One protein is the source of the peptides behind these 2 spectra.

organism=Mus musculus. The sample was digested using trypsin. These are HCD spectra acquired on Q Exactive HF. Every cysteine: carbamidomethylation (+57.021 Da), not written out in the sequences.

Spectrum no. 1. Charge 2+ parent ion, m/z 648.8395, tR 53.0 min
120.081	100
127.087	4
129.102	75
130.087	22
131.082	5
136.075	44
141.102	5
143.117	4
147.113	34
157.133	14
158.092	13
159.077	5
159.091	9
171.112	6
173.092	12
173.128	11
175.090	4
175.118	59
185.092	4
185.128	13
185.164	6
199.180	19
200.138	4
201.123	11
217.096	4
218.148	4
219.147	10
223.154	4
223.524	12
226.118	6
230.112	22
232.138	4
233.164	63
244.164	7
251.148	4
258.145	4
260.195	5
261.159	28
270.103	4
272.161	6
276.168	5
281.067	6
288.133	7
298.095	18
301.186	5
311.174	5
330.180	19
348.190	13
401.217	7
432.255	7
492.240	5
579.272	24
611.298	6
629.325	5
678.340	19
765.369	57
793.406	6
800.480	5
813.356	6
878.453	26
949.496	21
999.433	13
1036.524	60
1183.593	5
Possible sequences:
  LFSALSVSSTER	99%
Peak assignments:
120.081	100	imm F
127.087	4	unknown
129.102	75	unknown
130.087	22	unknown
131.082	5	int SA-28
136.075	44	unknown
141.102	5	unknown
143.117	4	unknown
147.113	34	unknown
157.133	14	int AL-28
158.092	13	y1-17
159.077	5	int SA
159.091	9	unknown
171.112	6	unknown
173.092	12	unknown
173.128	11	int LS-28
175.090	4	unknown
175.118	59	y1
185.092	4	unknown
185.128	13	int AL
185.164	6	unknown
199.180	19	unknown
200.138	4	unknown
201.123	11	int LS
217.096	4	unknown
218.148	4	unknown
219.147	10	unknown
223.154	4	unknown
223.524	12	unknown
226.118	6	unknown
230.112	22	unknown
232.138	4	unknown
233.164	63	a2
244.164	7	unknown
251.148	4	unknown
258.145	4	unknown
260.195	5	unknown
261.159	28	b2
270.103	4	unknown
272.161	6	int SAL
276.168	5	unknown
281.067	6	unknown
288.133	7	unknown
298.095	18	unknown
301.186	5	unknown
311.174	5	unknown
330.180	19	b3-18
348.190	13	b3
401.217	7	b4-18
432.255	7	unknown
492.240	5	y4
579.272	24	y5
611.298	6	unknown
629.325	5	unknown
678.340	19	y6
765.369	57	y7
793.406	6	unknown
800.480	5	unknown
813.356	6	unknown
878.453	26	y8
949.496	21	y9
999.433	13	unknown
1036.524	60	y10
1183.593	5	y11

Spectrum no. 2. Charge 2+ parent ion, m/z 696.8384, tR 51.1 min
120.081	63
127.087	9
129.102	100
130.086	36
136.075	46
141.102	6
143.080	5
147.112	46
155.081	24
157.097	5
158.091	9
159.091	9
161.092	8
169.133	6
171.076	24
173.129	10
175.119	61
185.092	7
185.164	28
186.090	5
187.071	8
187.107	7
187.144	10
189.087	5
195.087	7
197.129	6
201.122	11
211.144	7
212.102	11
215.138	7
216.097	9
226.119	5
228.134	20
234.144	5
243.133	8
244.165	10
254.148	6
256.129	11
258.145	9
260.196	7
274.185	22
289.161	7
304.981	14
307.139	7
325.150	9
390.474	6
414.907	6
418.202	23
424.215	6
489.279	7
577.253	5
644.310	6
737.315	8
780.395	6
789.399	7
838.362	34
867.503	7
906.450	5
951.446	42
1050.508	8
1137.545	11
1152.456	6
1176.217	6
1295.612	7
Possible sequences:
  PGTSVLTFGDENR	99%
Peak assignments:
120.081	63	imm F
127.087	9	a2
129.102	100	unknown
130.086	36	unknown
136.075	46	unknown
141.102	6	unknown
143.080	5	unknown
147.112	46	unknown
155.081	24	b2
157.097	5	unknown
158.091	9	y1-17
159.091	9	unknown
161.092	8	unknown
169.133	6	unknown
171.076	24	unknown
173.129	10	unknown
175.119	61	y1
185.092	7	unknown
185.164	28	unknown
186.090	5	unknown
187.071	8	unknown
187.107	7	unknown
187.144	10	unknown
189.087	5	unknown
195.087	7	unknown
197.129	6	unknown
201.122	11	unknown
211.144	7	unknown
212.102	11	unknown
215.138	7	unknown
216.097	9	unknown
226.119	5	unknown
228.134	20	a3
234.144	5	unknown
243.133	8	unknown
244.165	10	unknown
254.148	6	unknown
256.129	11	b3
258.145	9	unknown
260.196	7	unknown
274.185	22	unknown
289.161	7	y2
304.981	14	unknown
307.139	7	unknown
325.150	9	b4-18
390.474	6	unknown
414.907	6	unknown
418.202	23	y3
424.215	6	b5-18
489.279	7	unknown
577.253	5	unknown
644.310	6	unknown
737.315	8	y6
780.395	6	unknown
789.399	7	unknown
838.362	34	y7
867.503	7	unknown
906.450	5	unknown
951.446	42	y8
1050.508	8	y9
1137.545	11	y10
1152.456	6	unknown
1176.217	6	unknown
1295.612	7	y12

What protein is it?
Scm polycomb group protein like 2 (Scml2, B1AVB3).

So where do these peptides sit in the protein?
PGTSVLTFGDENR (253-265), LFSALSVSSTER (607-618).

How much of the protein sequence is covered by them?
Coverage = 25/969 residues = 3%.